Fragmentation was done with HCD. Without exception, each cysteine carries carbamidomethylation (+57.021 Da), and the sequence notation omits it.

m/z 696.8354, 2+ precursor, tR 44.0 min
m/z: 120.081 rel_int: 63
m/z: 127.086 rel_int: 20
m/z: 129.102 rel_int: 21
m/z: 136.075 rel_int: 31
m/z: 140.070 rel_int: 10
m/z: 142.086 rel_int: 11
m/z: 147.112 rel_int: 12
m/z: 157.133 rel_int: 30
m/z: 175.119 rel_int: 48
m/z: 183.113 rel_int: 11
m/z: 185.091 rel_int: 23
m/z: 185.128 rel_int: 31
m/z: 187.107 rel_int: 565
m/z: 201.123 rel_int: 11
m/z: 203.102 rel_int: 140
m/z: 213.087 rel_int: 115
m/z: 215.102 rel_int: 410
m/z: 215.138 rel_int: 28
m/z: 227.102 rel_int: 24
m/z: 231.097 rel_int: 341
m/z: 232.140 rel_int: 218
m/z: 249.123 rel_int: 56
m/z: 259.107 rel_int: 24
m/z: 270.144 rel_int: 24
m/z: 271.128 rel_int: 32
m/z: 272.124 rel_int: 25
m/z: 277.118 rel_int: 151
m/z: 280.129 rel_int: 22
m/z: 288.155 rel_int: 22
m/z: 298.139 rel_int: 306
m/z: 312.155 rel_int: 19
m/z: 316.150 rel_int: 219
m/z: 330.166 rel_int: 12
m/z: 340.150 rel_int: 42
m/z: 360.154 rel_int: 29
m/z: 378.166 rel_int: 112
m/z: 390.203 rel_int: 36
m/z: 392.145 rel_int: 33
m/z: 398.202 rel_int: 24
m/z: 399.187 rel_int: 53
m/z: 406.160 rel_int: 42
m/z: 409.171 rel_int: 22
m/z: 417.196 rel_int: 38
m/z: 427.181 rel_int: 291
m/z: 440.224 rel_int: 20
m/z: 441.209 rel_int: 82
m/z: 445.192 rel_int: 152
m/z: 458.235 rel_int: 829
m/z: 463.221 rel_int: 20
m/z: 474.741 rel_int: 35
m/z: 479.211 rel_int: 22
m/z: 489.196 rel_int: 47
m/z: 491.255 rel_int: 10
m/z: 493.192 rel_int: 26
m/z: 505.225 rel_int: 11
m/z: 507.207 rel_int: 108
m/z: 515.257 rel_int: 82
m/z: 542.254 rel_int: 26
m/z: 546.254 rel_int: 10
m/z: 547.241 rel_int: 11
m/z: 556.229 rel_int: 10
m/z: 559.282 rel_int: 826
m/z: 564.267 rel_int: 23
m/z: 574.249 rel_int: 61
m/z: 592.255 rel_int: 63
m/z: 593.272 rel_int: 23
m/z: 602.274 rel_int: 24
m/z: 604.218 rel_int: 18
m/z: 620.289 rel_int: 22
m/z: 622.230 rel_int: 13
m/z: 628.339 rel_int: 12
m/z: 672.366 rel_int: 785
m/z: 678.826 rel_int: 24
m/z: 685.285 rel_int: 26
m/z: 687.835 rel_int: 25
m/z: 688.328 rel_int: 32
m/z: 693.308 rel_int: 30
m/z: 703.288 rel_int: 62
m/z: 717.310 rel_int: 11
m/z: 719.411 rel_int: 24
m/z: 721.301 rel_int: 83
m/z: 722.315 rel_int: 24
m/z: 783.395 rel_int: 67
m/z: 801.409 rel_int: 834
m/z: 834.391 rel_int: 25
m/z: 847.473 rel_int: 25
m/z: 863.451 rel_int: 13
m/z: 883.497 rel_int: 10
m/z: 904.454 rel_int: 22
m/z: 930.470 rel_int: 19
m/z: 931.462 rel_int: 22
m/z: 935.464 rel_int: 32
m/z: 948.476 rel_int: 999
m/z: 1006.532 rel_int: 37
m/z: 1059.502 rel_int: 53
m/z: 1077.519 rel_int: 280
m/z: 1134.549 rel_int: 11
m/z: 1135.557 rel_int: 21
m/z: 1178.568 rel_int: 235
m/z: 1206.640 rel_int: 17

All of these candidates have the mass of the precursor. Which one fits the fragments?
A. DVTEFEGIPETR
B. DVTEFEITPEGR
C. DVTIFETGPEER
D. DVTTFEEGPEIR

B, sequence DVTEFEITPEGR. Tally of matched b and y ions: 12 for A, 16 for B, 6 for C and 8 for D.

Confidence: 0.99
Peaks accounted for: 175.119 = y1; 232.140 = y2; 458.235 = y4; 559.282 = y5; 672.366 = y6; 801.409 = y7; 948.476 = y8; 474.741 = y8^2+; 1077.519 = y9; 1178.568 = y10; 215.102 = b2; 316.150 = b3; 445.192 = b4; 592.255 = b5; 721.301 = b6; 834.391 = b7; 440.224 = y4-H2O; 441.209 = y4-NH3; 542.254 = y5-NH3; 783.395 = y7-H2O; 930.470 = y8-H2O; 1059.502 = y9-H2O; 298.139 = b3-H2O; 427.181 = b4-H2O; 574.249 = b5-H2O; 703.288 = b6-H2O; 187.107 = a2; 288.155 = a3; 417.196 = a4; 564.267 = a5; 693.308 = a6; 687.835 = parent-H2O^2+; 688.328 = parent-NH3^2+; 183.113 = internal-VT-H2O; 201.123 = internal-VT; 203.102 = internal-TE-CO; 213.087 = internal-TE-H2O; 215.138 = internal-IT; 227.102 = internal-PE; 231.097 = internal-TE; 249.123 = internal-EF-CO; 259.107 = internal-EF-H2O; 277.118 = internal-EF; 312.155 = internal-VTE-H2O; 330.166 = internal-VTE; 360.154 = internal-TEF-H2O; 378.166 = internal-TEF; 390.203 = internal-FEI; 406.160 = internal-EFE; 507.207 = internal-TEFE; 120.081 = imm. F